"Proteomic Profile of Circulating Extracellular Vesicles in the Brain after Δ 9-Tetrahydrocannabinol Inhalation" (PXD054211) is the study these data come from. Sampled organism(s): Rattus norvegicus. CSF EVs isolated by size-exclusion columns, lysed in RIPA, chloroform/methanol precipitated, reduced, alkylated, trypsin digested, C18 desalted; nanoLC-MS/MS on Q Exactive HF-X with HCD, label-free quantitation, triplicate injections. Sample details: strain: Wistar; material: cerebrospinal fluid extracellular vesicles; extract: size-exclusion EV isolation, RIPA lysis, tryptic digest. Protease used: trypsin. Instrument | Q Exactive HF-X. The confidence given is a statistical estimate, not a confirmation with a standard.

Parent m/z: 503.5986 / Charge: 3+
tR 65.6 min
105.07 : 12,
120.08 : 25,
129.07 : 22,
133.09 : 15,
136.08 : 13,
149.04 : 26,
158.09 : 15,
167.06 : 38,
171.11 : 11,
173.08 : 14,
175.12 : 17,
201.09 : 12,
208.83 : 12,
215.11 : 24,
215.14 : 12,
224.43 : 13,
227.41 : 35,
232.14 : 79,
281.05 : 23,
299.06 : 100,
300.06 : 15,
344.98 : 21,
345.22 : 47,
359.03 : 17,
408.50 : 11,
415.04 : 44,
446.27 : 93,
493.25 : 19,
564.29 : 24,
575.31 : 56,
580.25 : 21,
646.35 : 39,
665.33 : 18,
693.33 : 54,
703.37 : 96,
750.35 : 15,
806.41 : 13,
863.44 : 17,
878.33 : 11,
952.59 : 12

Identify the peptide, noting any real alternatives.
1) IGNHAAEIGAETIGR, secure

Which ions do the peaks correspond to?
- 175.12: y_1 +R
- 232.14: y_2 +G
- 345.22: y_3 +I
- 446.27: y_4 +T
- 575.31: y_5 +E
- 646.35: y_6 +A
- 703.37: y_7 +G
- 171.11: b_2 +IG
- 493.25: b_5 +NHA
- 564.29: b_6 +A
- 693.33: b_7 +E
- 806.41: b_8 +I
- 863.44: b_9 +G
- 158.09: y_1-NH3
- 215.11: y_2-NH3
- 665.33: a_7
- 129.07: internal-GA
- 201.09: internal-AE
- 215.14: internal-TI